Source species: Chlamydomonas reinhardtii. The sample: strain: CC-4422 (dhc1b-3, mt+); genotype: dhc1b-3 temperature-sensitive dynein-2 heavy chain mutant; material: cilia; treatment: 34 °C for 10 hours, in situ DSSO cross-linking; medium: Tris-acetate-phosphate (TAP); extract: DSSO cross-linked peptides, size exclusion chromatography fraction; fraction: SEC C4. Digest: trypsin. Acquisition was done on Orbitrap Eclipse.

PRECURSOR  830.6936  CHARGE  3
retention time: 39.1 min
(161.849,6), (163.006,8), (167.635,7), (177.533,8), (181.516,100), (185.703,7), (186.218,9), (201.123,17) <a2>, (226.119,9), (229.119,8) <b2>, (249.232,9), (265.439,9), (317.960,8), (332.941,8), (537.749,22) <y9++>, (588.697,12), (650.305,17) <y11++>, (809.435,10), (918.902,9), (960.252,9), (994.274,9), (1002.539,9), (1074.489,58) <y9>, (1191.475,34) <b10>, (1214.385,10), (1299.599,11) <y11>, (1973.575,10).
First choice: DLGC(+57.02)DTQHYTPQPEDEGC(+57.02)VLR
Reliability: 0.60
Could also be: none
Neutral mass: 2489.059 Da